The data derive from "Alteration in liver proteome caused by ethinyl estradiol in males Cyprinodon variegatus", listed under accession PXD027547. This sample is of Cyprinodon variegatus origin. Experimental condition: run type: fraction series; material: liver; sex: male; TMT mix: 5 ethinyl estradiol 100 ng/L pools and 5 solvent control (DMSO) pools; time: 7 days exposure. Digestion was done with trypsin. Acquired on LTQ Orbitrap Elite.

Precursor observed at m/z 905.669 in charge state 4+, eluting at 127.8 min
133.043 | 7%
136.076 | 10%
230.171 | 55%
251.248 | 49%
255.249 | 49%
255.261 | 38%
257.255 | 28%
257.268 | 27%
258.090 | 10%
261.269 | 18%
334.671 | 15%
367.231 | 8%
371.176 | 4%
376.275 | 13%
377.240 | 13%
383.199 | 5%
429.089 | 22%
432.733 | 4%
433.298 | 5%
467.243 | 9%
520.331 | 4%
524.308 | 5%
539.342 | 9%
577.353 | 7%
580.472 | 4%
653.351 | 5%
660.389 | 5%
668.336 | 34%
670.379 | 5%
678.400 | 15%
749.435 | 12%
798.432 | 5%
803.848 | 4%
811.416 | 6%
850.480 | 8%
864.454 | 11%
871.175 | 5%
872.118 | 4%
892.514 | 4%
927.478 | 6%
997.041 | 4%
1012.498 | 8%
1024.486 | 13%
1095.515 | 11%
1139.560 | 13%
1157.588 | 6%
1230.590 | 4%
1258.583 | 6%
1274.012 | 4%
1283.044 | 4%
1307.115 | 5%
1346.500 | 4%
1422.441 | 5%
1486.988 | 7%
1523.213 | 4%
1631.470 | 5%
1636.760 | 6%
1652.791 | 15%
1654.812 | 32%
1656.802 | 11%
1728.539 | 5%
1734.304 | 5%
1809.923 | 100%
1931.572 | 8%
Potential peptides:
1. [TMT6plex]-HWDPVC[Carbamidomethyl]AYN[Deamidated]GMTYASPC[Carbamidomethyl]LAGC[Carbamidomethyl]QTATGSGK[TMT6plex] [likely, 70%]
2. [TMT6plex]-HWDPVC[Carbamidomethyl]AYNGMTYASPC[Carbamidomethyl]LAGC[Carbamidomethyl]Q[Deamidated]TATGSGK[TMT6plex] [unlikely, 15%]
Measured neutral mass: 3618.647 Da
Peak assignments, assuming the first:
  230.17 intact tag
  668.34 b3+
  334.67 b3++
  678.40 y5+
  376.28 y1+
  1024.49 b6+
  749.44 y6+
  1095.52 b7+
  864.45 b5+
  136.08 immonium Y
  367.23 b1+
  850.48 y7+
  133.04 immonium C(cam)
  577.35 y4+
  1258.58 b8+
  433.30 y2+
  383.20 b4++
  660.39 y5-H2O+
  1230.59 a8+
  371.18 internal-PC[Carbamidomethyl]L
  432.73 b5++
  520.33 y3+